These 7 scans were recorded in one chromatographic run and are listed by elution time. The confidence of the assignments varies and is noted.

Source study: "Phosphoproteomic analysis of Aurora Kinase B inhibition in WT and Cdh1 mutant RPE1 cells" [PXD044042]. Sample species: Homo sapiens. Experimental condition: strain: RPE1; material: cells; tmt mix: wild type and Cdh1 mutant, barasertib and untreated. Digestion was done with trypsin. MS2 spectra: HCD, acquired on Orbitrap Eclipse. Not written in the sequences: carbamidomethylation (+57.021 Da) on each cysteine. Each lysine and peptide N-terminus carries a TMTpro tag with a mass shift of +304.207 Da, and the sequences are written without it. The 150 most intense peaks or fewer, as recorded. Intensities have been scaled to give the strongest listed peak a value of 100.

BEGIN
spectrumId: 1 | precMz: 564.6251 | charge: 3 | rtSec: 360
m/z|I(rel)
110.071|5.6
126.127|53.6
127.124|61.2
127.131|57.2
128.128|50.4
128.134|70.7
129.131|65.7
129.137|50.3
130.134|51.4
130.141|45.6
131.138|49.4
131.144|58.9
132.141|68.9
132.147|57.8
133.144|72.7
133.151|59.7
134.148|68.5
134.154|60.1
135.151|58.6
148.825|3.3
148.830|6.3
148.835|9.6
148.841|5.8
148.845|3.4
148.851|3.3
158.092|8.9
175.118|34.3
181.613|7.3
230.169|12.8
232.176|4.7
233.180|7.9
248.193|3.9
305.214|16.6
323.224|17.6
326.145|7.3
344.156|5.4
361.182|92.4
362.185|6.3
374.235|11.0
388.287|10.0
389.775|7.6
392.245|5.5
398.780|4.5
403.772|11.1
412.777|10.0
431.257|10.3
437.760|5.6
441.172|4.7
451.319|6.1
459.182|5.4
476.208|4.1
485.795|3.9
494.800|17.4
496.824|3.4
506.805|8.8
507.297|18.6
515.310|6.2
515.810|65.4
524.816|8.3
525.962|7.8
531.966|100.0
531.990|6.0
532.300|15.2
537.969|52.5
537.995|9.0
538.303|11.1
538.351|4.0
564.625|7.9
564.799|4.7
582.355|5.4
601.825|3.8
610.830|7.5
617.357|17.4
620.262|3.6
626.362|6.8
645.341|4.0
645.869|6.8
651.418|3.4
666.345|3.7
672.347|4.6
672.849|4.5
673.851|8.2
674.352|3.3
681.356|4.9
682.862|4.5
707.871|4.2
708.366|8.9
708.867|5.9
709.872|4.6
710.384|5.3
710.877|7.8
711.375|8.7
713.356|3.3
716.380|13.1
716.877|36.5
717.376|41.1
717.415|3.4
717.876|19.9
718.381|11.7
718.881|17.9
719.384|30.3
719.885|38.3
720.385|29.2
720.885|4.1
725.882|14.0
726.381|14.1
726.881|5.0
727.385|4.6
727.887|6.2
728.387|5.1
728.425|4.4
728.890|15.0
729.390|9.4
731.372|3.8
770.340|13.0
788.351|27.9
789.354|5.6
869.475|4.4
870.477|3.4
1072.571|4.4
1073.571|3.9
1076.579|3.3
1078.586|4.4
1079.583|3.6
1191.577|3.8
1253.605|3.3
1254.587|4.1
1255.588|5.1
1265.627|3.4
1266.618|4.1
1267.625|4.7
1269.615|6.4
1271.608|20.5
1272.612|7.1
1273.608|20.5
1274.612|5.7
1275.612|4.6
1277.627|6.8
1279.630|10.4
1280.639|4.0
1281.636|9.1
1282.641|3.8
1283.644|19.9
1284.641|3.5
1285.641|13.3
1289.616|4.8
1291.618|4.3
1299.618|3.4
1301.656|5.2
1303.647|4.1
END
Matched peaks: 531.966 (precursor-98^3+), 361.182 (y3), 133.144 (reporter), 128.134 (reporter), 132.141 (reporter), 134.148 (reporter), 129.131 (reporter), 127.124 (reporter), 134.154 (reporter), 133.151 (reporter), 131.144 (reporter), 135.151 (reporter), 132.147 (reporter), 127.131 (reporter), 126.127 (reporter), 130.134 (reporter), 128.128 (reporter), 129.137 (reporter), 131.138 (reporter), 130.141 (reporter), 175.118 (y1), 788.351 (y8), 617.357 (b7-98^2+), 305.214 (tag ion), 532.300 (precursor-98^3+ isotope), 770.340 (y8-18), 403.772 (b2-98^2+), 158.092 (y1-17), 564.625 (precursor^3+), 610.830 (y9^2+), 645.869 (b8-98^2+), 362.185 (y3 isotope), 789.354 (y8 isotope), 344.156 (y3-17), 459.182 (y4-17), 710.384 (b9-98^2+), 476.208 (y4), 601.825 (y9-18^2+), 666.345 (b7^2+), 620.262 (y6)
Plausible peptides:
1) S(ph)KPAGSDGER (likely, 70%)
2) SKPAGS(ph)DGER (unlikely, 25%)
Same sequence; the site is what is uncertain.
Protein's organism: Homo sapiens

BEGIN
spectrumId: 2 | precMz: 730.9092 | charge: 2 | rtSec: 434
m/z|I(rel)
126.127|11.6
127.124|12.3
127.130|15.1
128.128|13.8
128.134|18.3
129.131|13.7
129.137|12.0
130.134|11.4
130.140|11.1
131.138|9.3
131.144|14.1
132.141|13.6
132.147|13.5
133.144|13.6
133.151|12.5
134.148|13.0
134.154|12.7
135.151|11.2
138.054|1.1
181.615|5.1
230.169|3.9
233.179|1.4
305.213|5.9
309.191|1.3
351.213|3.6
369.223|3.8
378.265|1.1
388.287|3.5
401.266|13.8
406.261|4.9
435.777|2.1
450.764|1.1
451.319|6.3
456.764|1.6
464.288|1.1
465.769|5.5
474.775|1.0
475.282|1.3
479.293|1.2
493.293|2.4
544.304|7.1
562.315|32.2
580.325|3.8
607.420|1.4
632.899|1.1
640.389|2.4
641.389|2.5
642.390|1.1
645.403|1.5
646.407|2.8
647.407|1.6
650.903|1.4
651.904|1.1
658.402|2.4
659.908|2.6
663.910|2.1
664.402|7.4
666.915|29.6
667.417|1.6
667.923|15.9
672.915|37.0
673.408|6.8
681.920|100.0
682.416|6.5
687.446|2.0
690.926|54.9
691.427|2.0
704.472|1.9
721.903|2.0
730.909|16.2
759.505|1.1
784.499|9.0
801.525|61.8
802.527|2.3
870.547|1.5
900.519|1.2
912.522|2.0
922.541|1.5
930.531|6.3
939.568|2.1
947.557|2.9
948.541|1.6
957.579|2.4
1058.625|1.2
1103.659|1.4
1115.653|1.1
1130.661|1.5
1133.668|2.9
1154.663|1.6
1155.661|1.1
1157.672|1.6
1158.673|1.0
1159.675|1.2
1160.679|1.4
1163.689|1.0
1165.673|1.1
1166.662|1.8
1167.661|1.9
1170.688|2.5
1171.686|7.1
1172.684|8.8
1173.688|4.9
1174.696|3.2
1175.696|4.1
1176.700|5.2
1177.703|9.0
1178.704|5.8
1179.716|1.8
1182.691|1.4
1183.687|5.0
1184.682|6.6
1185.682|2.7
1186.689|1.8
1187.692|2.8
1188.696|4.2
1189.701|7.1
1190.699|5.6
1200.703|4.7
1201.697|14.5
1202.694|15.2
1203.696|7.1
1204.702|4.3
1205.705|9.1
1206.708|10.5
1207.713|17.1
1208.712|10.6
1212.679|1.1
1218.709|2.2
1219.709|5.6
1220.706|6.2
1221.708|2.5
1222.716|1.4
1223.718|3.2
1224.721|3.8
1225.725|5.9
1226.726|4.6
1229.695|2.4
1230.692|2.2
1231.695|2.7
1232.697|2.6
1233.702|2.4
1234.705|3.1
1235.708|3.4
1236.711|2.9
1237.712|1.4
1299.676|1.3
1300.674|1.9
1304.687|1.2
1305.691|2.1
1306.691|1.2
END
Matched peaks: 681.920 (precursor-98^2+), 801.525 (y4), 562.315 (b3-98), 128.134 (reporter), 730.909 (precursor^2+), 127.130 (reporter), 131.144 (reporter), 128.128 (reporter), 401.266 (y4^2+), 129.131 (reporter), 132.141 (reporter), 133.144 (reporter), 132.147 (reporter), 134.148 (reporter), 134.154 (reporter), 133.151 (reporter), 127.124 (reporter), 129.137 (reporter), 126.127 (reporter), 130.134 (reporter), 135.151 (reporter), 130.140 (reporter), 131.138 (reporter), 784.499 (y4-17), 682.416 (precursor-98^2+ isotope), 451.319 (y1), 305.213 (tag ion), 406.261 (b1), 351.213 (internal-PPR), 957.579 (y6-98), 493.293 (b2), 802.527 (y4 isotope), 435.777 (y5-98^2+), 687.446 (y3-17), 721.903 (precursor-18^2+), 912.522 (b6-98), 704.472 (y3), 456.764 (b6-98^2+), 870.547 (y5-98), 607.420 (y2), 475.282 (b2-18), 479.293 (y6-98^2+), 378.265 (a1)
Plausible peptides:
1) TSS(ph)PPRK (confident, 99%)
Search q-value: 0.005; Protein's organism: Homo sapiens

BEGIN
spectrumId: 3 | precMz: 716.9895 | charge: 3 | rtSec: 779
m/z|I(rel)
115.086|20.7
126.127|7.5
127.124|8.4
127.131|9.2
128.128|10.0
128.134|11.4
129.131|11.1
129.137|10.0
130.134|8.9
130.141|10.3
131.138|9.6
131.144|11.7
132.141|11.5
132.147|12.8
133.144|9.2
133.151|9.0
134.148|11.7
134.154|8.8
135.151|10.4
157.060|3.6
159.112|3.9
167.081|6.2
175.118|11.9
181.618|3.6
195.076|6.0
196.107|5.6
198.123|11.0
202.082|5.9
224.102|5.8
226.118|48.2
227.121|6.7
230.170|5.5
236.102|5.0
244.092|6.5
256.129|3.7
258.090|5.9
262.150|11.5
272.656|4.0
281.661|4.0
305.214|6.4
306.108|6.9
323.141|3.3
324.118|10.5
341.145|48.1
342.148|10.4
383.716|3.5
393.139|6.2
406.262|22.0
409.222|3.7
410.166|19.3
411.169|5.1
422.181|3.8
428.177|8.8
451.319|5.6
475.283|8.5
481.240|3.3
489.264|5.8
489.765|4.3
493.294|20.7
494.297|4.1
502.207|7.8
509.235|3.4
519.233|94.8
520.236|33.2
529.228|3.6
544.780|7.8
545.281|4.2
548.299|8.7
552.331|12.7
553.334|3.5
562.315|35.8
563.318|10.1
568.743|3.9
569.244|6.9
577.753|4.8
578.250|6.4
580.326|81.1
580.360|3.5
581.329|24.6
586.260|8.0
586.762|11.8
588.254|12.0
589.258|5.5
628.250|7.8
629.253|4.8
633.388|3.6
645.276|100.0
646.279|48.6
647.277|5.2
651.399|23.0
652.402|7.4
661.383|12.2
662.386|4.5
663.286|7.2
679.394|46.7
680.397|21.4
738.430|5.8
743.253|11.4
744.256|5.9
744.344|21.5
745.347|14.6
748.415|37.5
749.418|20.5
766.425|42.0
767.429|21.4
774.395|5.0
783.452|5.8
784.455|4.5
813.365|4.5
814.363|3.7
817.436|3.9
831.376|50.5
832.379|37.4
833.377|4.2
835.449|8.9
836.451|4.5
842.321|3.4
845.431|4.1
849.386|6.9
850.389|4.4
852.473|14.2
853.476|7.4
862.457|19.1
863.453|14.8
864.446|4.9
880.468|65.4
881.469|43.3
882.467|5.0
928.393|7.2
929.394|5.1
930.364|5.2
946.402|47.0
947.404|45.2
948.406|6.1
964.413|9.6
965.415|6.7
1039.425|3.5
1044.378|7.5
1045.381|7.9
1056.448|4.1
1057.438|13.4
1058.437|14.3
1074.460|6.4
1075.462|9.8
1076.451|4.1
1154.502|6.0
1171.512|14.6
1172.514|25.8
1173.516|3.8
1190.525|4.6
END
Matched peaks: 645.276 (y6-98), 519.233 (y4), 580.326 (b3), 880.468 (b6), 831.376 (y8-98), 646.279 (y6-98 isotope), 226.118 (internal-PQ), 341.145 (internal-PQD), 946.402 (y9-98), 679.394 (b4), 947.404 (y9-98 isotope), 881.469 (b6 isotope), 766.425 (b5), 748.415 (b5-18), 832.379 (y8-98 isotope), 562.315 (b3-18), 520.236 (y4 isotope), 581.329 (b3 isotope), 651.399 (a4), 406.262 (b1), 744.344 (y7-98), 767.429 (b5 isotope), 680.397 (b4 isotope), 493.294 (b2), 749.418 (b5-18 isotope), 862.457 (b6-18), 745.347 (y7-98 isotope), 1171.512 (y11-98), 852.473 (a6), 132.147 (reporter), 552.331 (a3), 661.383 (b4-18), 588.254 (y5-98), 175.118 (y1), 134.148 (reporter), 131.144 (reporter), 262.150 (y2), 132.141 (reporter), 743.253 (y6), 128.134 (reporter), 129.131 (reporter), 198.123 (internal-PQ-28), 342.148 (internal-PQD isotope), 135.151 (reporter), 130.141 (reporter), 563.318 (b3-18 isotope), 128.128 (reporter), 129.137 (reporter), 131.138 (reporter), 127.131 (reporter), 133.144 (reporter), 133.151 (reporter), 130.134 (reporter), 134.154 (reporter), 428.177 (internal-PQDS), 475.283 (b2-18), 127.124 (reporter), 586.260 (y11-98^2+), 1045.381 (y9 isotope), 502.207 (y4-17), 126.127 (reporter), 1044.378 (y9), 853.476 (a6 isotope), 652.402 (a4 isotope), 227.121 (internal-PQ isotope), 244.092 (internal-QD), 1074.460 (y10-98), 305.214 (tag ion), 948.406 (y9-98 2nd isotope), 744.256 (y6 isotope), 202.082 (internal-SN), 258.090 (internal-PC), 738.430 (a5), 589.258 (y5-98 isotope), 647.277 (y6-98 2nd isotope), 882.467 (b6 2nd isotope), 662.386 (b4-18 isotope), 833.377 (y8-98 2nd isotope), 494.297 (b2 isotope), 422.181 (y3), 553.334 (a3 isotope), 842.321 (y7), 323.141 (y6-98^2+)
Plausible peptides:
1) TSSVSNPQDSVGS(ph)PCSR (confident, 99%)
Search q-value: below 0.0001; Protein's organism: Homo sapiens

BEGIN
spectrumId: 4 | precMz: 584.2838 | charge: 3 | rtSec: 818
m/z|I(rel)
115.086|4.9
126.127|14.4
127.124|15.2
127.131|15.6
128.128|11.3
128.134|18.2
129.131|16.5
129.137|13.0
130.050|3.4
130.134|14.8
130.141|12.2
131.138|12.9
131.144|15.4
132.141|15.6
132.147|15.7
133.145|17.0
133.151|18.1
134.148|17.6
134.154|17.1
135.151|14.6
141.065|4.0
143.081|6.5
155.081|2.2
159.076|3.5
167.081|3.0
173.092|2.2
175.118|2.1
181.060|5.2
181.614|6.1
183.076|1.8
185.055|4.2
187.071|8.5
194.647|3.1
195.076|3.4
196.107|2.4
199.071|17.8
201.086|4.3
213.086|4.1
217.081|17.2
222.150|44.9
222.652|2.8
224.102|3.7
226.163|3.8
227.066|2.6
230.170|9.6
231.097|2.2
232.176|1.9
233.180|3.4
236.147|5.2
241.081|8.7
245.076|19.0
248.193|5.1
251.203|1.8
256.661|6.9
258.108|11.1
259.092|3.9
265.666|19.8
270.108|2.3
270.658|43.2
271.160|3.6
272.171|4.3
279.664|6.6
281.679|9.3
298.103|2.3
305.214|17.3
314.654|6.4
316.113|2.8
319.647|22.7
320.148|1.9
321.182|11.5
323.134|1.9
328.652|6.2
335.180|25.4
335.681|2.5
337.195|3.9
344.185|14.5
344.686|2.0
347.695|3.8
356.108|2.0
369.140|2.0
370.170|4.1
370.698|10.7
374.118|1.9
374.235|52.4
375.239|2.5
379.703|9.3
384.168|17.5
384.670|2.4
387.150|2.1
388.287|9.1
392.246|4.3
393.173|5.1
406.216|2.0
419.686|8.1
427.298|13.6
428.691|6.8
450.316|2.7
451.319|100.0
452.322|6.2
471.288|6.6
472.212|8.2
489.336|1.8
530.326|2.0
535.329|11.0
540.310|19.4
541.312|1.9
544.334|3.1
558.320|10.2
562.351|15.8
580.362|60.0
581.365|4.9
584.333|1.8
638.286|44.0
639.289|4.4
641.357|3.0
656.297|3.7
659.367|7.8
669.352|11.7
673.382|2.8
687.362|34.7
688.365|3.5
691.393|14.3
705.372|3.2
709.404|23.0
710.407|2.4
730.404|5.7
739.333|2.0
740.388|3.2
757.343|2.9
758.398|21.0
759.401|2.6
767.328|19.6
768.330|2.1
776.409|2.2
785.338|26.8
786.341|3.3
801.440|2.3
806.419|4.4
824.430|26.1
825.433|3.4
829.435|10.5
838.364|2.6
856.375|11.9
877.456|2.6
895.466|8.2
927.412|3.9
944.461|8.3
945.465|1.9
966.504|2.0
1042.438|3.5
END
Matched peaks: 451.319 (y1), 580.362 (y2), 638.286 (b3-18), 687.362 (b4-98), 785.338 (b4), 824.430 (y4), 709.404 (y3), 758.398 (b5-98), 767.328 (b4-18), 245.076 (internal-DE), 128.134 (reporter), 133.151 (reporter), 199.071 (internal-SE-18), 134.148 (reporter), 305.214 (tag ion), 217.081 (internal-SE), 134.154 (reporter), 133.145 (reporter), 129.131 (reporter), 562.351 (y2-18), 132.147 (reporter), 132.141 (reporter), 127.131 (reporter), 131.144 (reporter), 127.124 (reporter), 130.134 (reporter), 135.151 (reporter), 126.127 (reporter), 691.393 (y3-18), 129.137 (reporter), 131.138 (reporter), 130.141 (reporter), 856.375 (b5), 128.128 (reporter), 258.108 (internal-AAD), 829.435 (b6-98), 558.320 (b3-98), 281.679 (y2-18^2+), 241.081 (internal-EE-18), 187.071 (internal-AD), 944.461 (b7-98), 472.212 (b1), 895.466 (y5), 471.288 (b2-98), 143.081 (internal-AA), 452.322 (y1 isotope), 115.086 (internal-AA-28), 581.365 (y2 isotope), 639.289 (b3-18 isotope), 806.419 (y4-18), 201.086 (internal-EA), 259.092 (internal-EE), 927.412 (b6), 226.163 (y1^2+), 656.297 (b3), 1042.438 (b7), 688.365 (b4-98 isotope), 159.076 (internal-AD-28), 825.433 (y4 isotope), 786.341 (b4 isotope), 757.343 (a4), 316.113 (internal-ADE), 227.066 (internal-DE-18), 759.401 (b5-98 isotope), 838.364 (b5-18), 877.456 (y5-18), 710.407 (y3 isotope), 298.103 (internal-ADE-18), 231.097 (internal-EE-28), 173.092 (internal-EA-28), 768.330 (b4-18 isotope), 387.150 (internal-EAAD), 966.504 (y6), 356.108 (internal-DEE-18), 945.465 (b7-98 isotope), 374.118 (internal-DEE), 183.076 (internal-EA-18)
Plausible peptides:
1) S(ph)PSEAADEEK (confident, 99%)
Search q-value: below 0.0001; Protein's organism: Homo sapiens

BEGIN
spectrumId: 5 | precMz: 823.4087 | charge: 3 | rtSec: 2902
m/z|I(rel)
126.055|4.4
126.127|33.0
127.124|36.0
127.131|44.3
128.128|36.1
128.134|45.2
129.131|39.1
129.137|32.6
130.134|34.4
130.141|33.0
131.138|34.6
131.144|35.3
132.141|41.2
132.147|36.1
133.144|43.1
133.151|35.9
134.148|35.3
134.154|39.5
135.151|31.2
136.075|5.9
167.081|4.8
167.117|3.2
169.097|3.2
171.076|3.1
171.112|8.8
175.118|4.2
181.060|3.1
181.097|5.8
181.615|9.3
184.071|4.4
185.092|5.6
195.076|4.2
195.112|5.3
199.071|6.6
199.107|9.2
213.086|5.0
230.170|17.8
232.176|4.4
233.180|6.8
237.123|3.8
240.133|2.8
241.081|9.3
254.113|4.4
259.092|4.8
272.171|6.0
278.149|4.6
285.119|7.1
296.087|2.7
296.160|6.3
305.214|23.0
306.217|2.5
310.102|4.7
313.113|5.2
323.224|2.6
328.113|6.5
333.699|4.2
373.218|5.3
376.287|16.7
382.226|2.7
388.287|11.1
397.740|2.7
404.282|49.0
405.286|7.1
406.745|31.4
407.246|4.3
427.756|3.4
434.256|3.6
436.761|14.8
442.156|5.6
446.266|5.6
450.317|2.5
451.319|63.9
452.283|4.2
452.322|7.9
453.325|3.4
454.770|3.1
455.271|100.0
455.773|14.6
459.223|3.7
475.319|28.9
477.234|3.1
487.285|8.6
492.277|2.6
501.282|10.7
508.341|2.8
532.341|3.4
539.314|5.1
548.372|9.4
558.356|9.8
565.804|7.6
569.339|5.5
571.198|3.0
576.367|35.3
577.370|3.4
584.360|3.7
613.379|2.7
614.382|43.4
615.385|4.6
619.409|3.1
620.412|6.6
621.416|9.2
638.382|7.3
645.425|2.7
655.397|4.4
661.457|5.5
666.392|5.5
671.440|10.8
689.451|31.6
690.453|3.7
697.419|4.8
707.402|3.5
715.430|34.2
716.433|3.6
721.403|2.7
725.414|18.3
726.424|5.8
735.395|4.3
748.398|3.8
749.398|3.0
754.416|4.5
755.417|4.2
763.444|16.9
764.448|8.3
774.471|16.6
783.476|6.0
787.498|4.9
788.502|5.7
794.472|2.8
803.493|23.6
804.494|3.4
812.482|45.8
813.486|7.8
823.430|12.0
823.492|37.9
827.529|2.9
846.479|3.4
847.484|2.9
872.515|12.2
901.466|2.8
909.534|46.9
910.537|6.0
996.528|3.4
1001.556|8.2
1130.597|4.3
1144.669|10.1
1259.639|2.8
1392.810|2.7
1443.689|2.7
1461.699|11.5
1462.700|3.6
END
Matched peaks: 455.271 (y5^2+), 451.319 (y1), 404.282 (b1), 909.534 (y5), 812.482 (y4), 128.134 (reporter), 127.131 (reporter), 614.382 (y2), 133.144 (reporter), 132.141 (reporter), 134.154 (reporter), 129.131 (reporter), 128.128 (reporter), 132.147 (reporter), 127.124 (reporter), 133.151 (reporter), 134.148 (reporter), 576.367 (b3), 131.144 (reporter), 131.138 (reporter), 130.134 (reporter), 715.430 (y3), 126.127 (reporter), 130.141 (reporter), 129.137 (reporter), 689.451 (b4), 406.745 (y4^2+), 135.151 (reporter), 475.319 (b2), 803.493 (b5), 305.214 (tag ion), 376.287 (a1), 455.773 (y5^2+ isotope), 872.515 (b6-98), 1461.699 (b11-98), 671.440 (b4-18), 558.356 (b3-18), 548.372 (a3), 241.081 (internal-EE-18), 199.107 (internal-PT), 171.112 (internal-PT-28), 1001.556 (b7-98), 452.322 (y1 isotope), 813.486 (y4 isotope), 405.286 (b1 isotope), 296.160 (internal-PPT), 910.537 (y5 isotope), 136.075 (immonium Y), 181.097 (internal-PT-18), 446.266 (y5-18^2+), 185.092 (internal-DP-28), 661.457 (a4), 195.112 (internal-PP), 213.086 (internal-DP), 259.092 (internal-EE), 697.419 (y3-18), 615.385 (y2 isotope), 278.149 (internal-PPT-18), 1130.597 (b8-98), 407.246 (y4^2+ isotope), 459.223 (internal-PPTY), 690.453 (b4 isotope), 1462.700 (b11-98 isotope), 716.433 (y3 isotope), 453.325 (y1 2nd isotope), 804.494 (b5 isotope), 577.370 (b3 isotope), 167.117 (internal-PP-28), 794.472 (y4-18), 1259.639 (b9-98), 397.740 (y4-18^2+), 306.217 (tag ion isotope)
Plausible peptides:
1) VATLNS(ph)EEESDPPTYK (confident, 99%)
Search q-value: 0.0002; Protein's organism: Homo sapiens

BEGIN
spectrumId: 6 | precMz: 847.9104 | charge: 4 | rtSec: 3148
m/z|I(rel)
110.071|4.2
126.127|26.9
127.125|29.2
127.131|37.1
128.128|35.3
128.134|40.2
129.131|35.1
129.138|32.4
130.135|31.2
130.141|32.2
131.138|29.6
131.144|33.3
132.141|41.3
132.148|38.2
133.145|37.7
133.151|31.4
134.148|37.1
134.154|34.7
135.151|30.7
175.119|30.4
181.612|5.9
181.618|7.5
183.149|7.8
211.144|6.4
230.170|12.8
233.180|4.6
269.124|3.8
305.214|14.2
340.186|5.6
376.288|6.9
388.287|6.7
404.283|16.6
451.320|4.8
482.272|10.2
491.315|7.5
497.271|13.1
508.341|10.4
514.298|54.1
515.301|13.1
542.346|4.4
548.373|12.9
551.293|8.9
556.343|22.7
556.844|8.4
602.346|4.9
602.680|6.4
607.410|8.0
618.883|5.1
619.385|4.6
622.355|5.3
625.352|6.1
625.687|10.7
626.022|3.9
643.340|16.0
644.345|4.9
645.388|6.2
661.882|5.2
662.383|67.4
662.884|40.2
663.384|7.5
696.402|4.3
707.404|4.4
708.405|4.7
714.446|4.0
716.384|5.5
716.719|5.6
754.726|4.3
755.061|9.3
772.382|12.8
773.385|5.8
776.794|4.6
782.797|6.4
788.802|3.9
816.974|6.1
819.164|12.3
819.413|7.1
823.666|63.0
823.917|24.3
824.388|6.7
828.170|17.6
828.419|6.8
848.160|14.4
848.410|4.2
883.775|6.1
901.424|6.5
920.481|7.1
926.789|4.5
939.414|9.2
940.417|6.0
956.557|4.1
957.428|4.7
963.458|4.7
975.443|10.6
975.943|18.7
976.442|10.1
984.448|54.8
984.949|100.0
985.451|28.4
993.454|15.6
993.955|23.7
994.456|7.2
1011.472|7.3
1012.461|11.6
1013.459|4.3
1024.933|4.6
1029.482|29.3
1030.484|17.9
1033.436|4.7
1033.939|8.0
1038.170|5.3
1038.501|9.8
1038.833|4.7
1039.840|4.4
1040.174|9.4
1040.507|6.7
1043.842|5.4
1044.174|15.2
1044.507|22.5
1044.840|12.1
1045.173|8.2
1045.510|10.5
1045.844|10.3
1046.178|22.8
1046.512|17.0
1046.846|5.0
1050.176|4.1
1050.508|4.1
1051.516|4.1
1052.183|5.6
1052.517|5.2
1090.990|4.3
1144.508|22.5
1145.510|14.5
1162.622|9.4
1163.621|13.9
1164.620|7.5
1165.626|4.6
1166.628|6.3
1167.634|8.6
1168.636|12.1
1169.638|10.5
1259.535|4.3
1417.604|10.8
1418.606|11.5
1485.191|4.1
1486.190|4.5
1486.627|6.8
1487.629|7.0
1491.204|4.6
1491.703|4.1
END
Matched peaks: 984.949 (y17-98^2+ isotope), 662.383 (b7^2+), 984.448 (y17-98^2+), 514.298 (y4), 132.141 (reporter), 128.134 (reporter), 662.884 (b7^2+ isotope), 132.148 (reporter), 133.145 (reporter), 127.131 (reporter), 134.148 (reporter), 128.128 (reporter), 129.131 (reporter), 134.154 (reporter), 131.144 (reporter), 129.138 (reporter), 130.141 (reporter), 133.151 (reporter), 130.135 (reporter), 135.151 (reporter), 175.119 (y1), 131.138 (reporter), 1029.482 (y8), 127.125 (reporter), 985.451 (y17-98^2+ 2nd isotope), 126.127 (reporter), 556.343 (b5^2+), 1144.508 (y9), 1030.484 (y8 isotope), 404.283 (b1), 643.340 (y5), 1145.510 (y9 isotope), 305.214 (tag ion), 515.301 (y4 isotope), 497.271 (y4-17), 772.382 (y6), 1012.461 (y8-17), 1418.606 (y12 isotope), 1417.604 (y12), 482.272 (internal-DPLR), 556.844 (b5^2+ isotope), 1033.939 (y17^2+ isotope), 491.315 (b2), 663.384 (b7^2+ 2nd isotope), 1011.472 (y8-18), 1487.629 (y13-98 isotope), 376.288 (a1), 1486.627 (y13-98), 901.424 (y7), 602.680 (b11^3+ isotope), 645.388 (internal-KPD), 773.385 (y6 isotope), 340.186 (internal-EPL), 622.355 (b3), 644.345 (y5 isotope), 602.346 (b11^3+), 708.405 (internal-SMGK), 1033.436 (y17^2+), 1024.933 (y17-17^2+), 1013.459 (y8-17 isotope), 1259.535 (y10)
Plausible peptides:
1) VSMGKPDPLRDS(ph)GTDDQEEEPLER (probable, 95%)
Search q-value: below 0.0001; Protein's organism: Homo sapiens

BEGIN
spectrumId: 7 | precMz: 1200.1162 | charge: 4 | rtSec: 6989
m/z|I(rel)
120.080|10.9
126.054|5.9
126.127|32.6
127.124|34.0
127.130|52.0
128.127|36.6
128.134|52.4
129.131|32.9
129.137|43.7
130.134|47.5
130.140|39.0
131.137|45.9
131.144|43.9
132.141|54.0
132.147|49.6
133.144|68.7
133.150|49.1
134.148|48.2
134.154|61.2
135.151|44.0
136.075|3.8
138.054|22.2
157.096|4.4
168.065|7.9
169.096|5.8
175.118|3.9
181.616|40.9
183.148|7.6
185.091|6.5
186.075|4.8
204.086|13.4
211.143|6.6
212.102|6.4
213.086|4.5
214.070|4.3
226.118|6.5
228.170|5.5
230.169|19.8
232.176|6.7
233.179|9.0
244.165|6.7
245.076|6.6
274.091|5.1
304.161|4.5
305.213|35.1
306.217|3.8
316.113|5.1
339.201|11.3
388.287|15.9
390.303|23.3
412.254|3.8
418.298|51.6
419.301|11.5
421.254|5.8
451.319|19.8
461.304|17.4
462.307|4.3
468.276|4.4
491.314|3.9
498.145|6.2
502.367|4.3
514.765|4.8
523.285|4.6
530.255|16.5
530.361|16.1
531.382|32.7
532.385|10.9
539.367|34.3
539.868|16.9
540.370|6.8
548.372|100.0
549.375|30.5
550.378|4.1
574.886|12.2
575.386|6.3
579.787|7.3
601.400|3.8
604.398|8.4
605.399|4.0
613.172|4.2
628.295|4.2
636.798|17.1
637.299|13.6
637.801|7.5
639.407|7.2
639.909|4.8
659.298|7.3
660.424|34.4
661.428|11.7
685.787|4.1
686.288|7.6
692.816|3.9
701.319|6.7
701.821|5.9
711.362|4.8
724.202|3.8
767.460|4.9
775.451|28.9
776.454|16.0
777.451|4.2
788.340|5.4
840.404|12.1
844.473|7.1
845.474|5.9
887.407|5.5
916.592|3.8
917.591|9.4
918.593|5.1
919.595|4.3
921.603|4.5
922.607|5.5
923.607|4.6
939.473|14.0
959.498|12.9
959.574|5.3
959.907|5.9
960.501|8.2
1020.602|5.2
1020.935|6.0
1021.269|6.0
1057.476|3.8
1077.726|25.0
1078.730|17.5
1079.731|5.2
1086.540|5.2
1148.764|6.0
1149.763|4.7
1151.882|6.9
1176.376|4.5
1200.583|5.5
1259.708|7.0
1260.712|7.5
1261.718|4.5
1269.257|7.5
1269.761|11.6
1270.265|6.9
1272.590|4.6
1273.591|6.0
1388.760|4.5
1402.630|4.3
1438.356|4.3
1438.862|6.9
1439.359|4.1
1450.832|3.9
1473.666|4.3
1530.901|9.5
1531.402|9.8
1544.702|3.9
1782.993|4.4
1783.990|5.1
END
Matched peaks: 548.372 (y2), 133.144 (reporter), 134.154 (reporter), 132.141 (reporter), 128.134 (reporter), 127.130 (reporter), 418.298 (b1), 132.147 (reporter), 133.150 (reporter), 134.148 (reporter), 130.134 (reporter), 131.137 (reporter), 135.151 (reporter), 131.144 (reporter), 129.137 (reporter), 130.140 (reporter), 128.127 (reporter), 305.213 (tag ion), 660.424 (b3), 539.367 (y4^2+), 127.124 (reporter), 129.131 (reporter), 531.382 (b2), 126.127 (reporter), 549.375 (y2 isotope), 775.451 (b4), 1077.726 (y4), 390.303 (a1), 451.319 (y1), 1078.730 (y4 isotope), 539.868 (y4^2+ isotope), 530.361 (y2-18), 776.454 (b4 isotope), 959.498 (b6-98), 574.886 (y5^2+), 661.428 (b3 isotope), 419.301 (b1 isotope), 339.201 (internal-PLQ), 532.385 (b2 isotope), 960.501 (b6-98 isotope), 639.407 (y6^2+), 844.473 (b5-98), 540.370 (y4^2+ 2nd isotope), 575.386 (y5^2+ isotope), 1148.764 (y5), 845.474 (b5-98 isotope), 1079.731 (y4 2nd isotope), 316.113 (internal-DEA), 639.909 (y6^2+ isotope), 1149.763 (y5 isotope), 523.285 (internal-PSPLQ), 777.451 (b4 2nd isotope), 550.378 (y2 2nd isotope), 1057.476 (b6), 601.400 (internal-APK), 306.217 (tag ion isotope)
Plausible peptides:
1) LLEDS(ph)DS(ph)EDEAAPSPLQPALRPNPTAILDEAPKPK (possible, 50%)
2) LLEDS(ph)DSEDEAAPS(ph)PLQPALRPNPTAILDEAPKPK (unlikely, 35%)
Same sequence; the site is what is uncertain.
Protein's organism: Homo sapiens